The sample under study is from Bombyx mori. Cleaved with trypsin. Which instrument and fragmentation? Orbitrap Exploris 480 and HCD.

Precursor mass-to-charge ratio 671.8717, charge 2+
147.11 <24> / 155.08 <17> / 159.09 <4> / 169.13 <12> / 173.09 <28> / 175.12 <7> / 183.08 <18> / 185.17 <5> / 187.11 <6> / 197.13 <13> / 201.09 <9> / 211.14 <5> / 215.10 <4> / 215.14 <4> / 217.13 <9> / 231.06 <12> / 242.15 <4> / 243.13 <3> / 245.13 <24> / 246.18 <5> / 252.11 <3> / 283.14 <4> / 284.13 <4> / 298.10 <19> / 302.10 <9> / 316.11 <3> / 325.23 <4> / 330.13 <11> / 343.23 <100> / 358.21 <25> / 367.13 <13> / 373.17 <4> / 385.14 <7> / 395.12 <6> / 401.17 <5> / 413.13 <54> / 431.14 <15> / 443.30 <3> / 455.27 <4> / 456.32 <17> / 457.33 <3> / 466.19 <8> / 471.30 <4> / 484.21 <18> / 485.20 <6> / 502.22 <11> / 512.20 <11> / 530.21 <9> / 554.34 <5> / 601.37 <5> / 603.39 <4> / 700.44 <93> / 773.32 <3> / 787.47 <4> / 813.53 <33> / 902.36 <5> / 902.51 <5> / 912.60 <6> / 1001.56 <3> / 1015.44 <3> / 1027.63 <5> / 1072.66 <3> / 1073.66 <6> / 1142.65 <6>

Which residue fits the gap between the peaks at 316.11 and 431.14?
Observed difference: 115.03. Matching residue: aspartate (D). Residue mass: 115.03.

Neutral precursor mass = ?
1341.729 Da, where the mass equals 2 times (m/z − 1.00728).

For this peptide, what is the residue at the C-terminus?
Residue: lysine (K).

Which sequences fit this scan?
EADDVIPFLPVK (confidence 0.90)

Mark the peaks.
* 343.23 = y3
* 700.44 = y6
* 413.13 = b4-H2O
* 813.53 = y7
* 173.09 = a2
* 358.21 = int. IPF
* 147.11 = y1
* 245.13 = int. PF
* 298.10 = b3-H2O
* 183.08 = b2-H2O
* 456.32 = y4
* 431.14 = b4
* 197.13 = int. PV
* 231.06 = int. DD
* 169.13 = int. PV-CO
* 330.13 = int. DDV
* 512.20 = b5-H2O
* 502.22 = a5
* 530.21 = b5
* 201.09 = b2
* 302.10 = int. ADD
* 217.13 = int. PF-CO
* 1142.65 = y10
* 187.11 = int. DV-CO
* 912.60 = y8
* 211.14 = int. IP
* 401.17 = int. ADDV
* 246.18 = y2
* 1027.63 = y9
* 554.34 = int. PFLPV
* 603.39 = y5
* 471.30 = int. IPFL
* 325.23 = y3-H2O
* 455.27 = int. PFLP
* 215.10 = int. DV
* 316.11 = b3

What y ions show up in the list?
y1, y2, y3, y4, y5, y6, y7, y8, y9 and y10.